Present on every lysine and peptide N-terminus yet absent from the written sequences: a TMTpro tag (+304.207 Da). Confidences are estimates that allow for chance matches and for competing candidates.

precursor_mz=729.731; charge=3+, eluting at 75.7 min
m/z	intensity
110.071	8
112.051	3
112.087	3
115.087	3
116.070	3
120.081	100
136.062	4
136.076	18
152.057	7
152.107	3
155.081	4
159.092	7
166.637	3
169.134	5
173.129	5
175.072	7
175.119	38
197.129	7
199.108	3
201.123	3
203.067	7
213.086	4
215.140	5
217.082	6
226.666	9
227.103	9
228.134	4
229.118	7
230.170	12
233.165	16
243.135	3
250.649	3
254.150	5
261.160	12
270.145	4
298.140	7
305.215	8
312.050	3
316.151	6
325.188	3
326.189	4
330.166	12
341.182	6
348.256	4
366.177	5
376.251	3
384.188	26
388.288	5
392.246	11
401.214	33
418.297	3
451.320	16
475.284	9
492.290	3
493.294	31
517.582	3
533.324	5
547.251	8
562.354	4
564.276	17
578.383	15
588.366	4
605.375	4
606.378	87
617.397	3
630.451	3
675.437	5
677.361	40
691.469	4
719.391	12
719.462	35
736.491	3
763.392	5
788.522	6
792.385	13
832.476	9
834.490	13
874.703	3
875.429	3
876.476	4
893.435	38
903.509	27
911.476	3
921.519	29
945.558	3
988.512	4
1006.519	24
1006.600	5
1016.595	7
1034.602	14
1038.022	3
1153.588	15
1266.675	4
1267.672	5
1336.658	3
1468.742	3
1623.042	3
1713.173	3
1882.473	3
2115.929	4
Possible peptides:
* STLIN[Deamidated]SLFLTDLYPER 99%
PTMs: deamidation on N5
Elemental formula: C94[13C]7H160N20[15N]2O31
Calculated mass: 2186.1795 Da
Explained intensity: 76%
Bonds covered: 14 of 15
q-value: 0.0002
Organism: Homo sapiens
Measured neutral mass: 2186.171 Da
Order taken from the database: P14-E15
Fragment annotation:
ion	m/z
R-17 immonium	112.087
F immonium	120.081
Y immonium	136.076
SL-28 internal	173.129
N[Deamidated]S-28 internal	175.072
y1	175.119
TL-18 internal	197.129
PE-28 internal	199.108
SL internal	201.123
N[Deamidated]S internal	203.067
TL internal	215.140
TD internal	217.082
PE internal	227.103
IN[Deamidated] internal	229.118
LF-28 internal	233.165
LF internal	261.160
IN[Deamidated]S-18 internal	298.140
intact tag	305.215
IN[Deamidated]S internal	316.151
LTD internal	330.166
y3-17	384.188
b1	392.246
y3	401.214
b2-18	475.284
b2	493.294
y4-17	547.251
y4	564.276
a3	578.383
b3-18	588.366
b3	606.378
y5	677.361
a4	691.469
b4	719.462
y6	792.385
b5	834.490
y7-18	875.429
y7	893.435
b6-18	903.509
b6	921.519
y8-18	988.512
y8	1006.519
b7-18	1016.595
b7	1034.602
y9	1153.588
y10	1266.675
y10+i	1267.672
y12	1468.742

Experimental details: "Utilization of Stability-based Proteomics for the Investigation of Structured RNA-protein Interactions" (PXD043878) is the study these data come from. Origin (species): Homo sapiens. The sample: strain: LNCaP; material: nuclear lysate. Cleaved with trypsin. MS2 spectra: HCD, acquired on Orbitrap Exploris 480.